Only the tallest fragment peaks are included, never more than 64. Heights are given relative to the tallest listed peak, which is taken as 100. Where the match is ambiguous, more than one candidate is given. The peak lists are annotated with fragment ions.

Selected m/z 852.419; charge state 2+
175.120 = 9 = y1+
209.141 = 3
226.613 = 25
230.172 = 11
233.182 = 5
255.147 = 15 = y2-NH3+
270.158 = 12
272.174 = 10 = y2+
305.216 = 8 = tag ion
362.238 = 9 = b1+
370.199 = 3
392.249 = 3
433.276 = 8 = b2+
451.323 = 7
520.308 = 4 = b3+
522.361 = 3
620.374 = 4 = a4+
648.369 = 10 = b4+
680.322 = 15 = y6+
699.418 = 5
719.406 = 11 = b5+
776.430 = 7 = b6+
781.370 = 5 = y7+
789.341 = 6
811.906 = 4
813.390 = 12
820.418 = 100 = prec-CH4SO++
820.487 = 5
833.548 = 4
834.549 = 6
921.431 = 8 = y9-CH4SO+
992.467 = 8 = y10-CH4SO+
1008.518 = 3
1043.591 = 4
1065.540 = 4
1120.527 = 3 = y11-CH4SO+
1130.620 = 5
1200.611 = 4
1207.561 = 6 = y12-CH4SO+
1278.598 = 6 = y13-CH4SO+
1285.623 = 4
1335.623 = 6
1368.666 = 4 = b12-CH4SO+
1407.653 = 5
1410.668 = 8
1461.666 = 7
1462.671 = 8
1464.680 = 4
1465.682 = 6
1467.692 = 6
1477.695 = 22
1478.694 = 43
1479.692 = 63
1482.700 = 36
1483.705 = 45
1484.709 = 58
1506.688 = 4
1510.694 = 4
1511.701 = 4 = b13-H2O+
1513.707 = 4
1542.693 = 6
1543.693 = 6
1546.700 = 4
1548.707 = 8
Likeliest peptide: [TMTpro]-GASQAGM[Oxidation]TGYGMPR
Posterior probability: 0.45
Runners-up: [TMTpro]-GASQAGMTGYGM[Oxidation]PR - 0.45
The peaks do not settle the modification site.
Observed mass: 1702.823 Da

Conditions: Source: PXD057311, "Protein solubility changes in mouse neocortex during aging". This sample is of Mus musculus origin. Recorded for this sample: run type: fraction series; material: neocortex; fraction: basic pH fraction 64. The protein sample was treated with trypsin for digestion. Which instrument and fragmentation? Orbitrap Exploris 480 and HCD.